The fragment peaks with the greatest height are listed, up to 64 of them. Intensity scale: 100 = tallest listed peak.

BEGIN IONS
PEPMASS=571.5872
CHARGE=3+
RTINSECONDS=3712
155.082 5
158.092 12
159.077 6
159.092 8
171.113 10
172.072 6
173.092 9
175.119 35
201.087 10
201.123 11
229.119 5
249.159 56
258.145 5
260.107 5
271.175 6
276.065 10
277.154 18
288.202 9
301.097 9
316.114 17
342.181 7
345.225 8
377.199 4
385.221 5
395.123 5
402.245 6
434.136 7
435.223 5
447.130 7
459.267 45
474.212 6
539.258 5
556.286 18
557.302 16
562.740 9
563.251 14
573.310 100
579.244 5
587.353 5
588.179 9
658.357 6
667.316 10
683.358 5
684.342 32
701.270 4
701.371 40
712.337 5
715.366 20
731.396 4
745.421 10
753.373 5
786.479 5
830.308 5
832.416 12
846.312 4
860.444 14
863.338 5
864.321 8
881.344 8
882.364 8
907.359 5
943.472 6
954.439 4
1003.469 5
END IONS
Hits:
1. YLGTC(cam)DGNMQNGNLR 0.99
Mods: carbamidomethylation on C5 | Calculated mass: 1711.7406 Da | Mass error: -0.5 ppm | Intensity explained: 62% | Cleavages seen: 10 of 14 | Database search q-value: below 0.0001 | Observed mass: 1711.740 Da | Residues the ladder does not order: Y1-L2, G3-T4, C5-D6, G7-N8
What each peak is: y1-NH3 158.09, int. GT 159.08, int. LG 171.11, int. GN 172.07, y1 175.12, a2 249.16, int. MQ 260.11, y2-NH3 271.18, int. C(cam)D 276.07, b2 277.15, y2 288.20, y3-NH3 385.22, y3 402.25, int. GTC(cam)D 434.14, b4 435.22, int. C(cam)DGN 447.13, y4 459.27, y5-NH3 556.29, y5 573.31, y6-NH3 684.34, y6 701.37, y7 832.42, b8-H2O 863.34, b8-NH3 864.32, b8 881.34, y9 1003.47

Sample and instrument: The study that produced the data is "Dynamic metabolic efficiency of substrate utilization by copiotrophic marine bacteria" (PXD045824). The study's record names Alteromonas macleodii and Ruegeria pomeroyi DSS-3. Enzyme used for proteolysis: trypsin. What were the spectra measured on? Orbitrap Fusion.